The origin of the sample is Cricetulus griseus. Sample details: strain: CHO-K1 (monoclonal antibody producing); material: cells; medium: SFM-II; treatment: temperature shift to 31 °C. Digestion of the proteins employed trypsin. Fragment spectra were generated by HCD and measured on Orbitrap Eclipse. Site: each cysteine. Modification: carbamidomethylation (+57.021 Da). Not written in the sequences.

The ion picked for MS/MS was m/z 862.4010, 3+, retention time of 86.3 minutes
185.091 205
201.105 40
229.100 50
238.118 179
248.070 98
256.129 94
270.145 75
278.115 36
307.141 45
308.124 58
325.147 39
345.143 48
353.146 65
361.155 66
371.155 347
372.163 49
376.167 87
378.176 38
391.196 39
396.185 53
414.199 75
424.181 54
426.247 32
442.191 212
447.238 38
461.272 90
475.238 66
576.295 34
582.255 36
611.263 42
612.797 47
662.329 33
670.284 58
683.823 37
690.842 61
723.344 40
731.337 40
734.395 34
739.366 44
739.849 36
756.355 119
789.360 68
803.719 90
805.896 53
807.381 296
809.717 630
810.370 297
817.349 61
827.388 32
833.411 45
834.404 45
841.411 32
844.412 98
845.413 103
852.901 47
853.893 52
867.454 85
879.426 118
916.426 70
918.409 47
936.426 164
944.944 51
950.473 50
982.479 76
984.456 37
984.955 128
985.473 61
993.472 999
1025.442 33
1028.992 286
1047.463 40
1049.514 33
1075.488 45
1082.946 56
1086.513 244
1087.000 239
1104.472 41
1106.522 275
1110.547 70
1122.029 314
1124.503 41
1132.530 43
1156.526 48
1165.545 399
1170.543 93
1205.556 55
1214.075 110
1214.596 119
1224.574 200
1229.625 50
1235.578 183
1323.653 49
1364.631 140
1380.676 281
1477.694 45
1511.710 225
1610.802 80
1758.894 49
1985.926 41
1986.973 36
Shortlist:
* SAPSADAPMFVMGVNQDKYDNSLK (confidence 99%)
PTMs: none
Monoisotopic mass: 2584.1938 Da
Mass error: -4.9 ppm
Matched intensity: 62%
Cleavages seen: 19 of 23
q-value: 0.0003
Peptide ends: one end was not made by the enzyme
Residues whose order the peaks leave open: S1-A2, N21-K24
Assignments: y(17)^2+ at 993.472 | y(22)^3+ at 809.717 | y(21)^2+ at 1165.545 | internal PSAD at 371.155 | y(20)^2+ at 1122.029 | y(18)^2+ at 1028.992 | y(12) at 1380.676 | y(19)^2+ at 1086.513 | y(13) at 1511.710 | internal PSADA at 442.191 | internal PS at 185.091 | y(10) at 1224.574 | b(3)-18 at 238.118 | y(16)-17^2+ at 936.426 | y(17)-17^2+ at 984.955 | y(13)^2+ at 756.355 | y(15)^2+ at 879.426 | y(22)^2+ at 1214.075 | b(3) at 256.129 | y(4) at 461.272 | internal PMF at 376.167 | y(7) at 867.454 | y(14) at 1610.802 | y(8) at 982.479 | b(5) at 414.199 | y(9) at 1110.547 | internal PMFV at 475.238 | y(12)^2+ at 690.842 | b(12) at 1205.556 | b(5)-18 at 396.185 | y(14)^2+ at 805.896 | y(16)^2+ at 944.944 | internal PM at 229.100 | y(11) at 1323.653 | internal SADA at 345.143 | y(21)-18^2+ at 1156.526 | y(10)^2+ at 612.797 | y(6) at 739.366 | y(17) at 1985.926 | internal PM-28 at 201.105 | b(4)-18 at 325.147 | y(17)-18^2+ at 984.456 | b(7)-18 at 582.255 | y(5) at 576.295 | y(11)^2+ at 662.329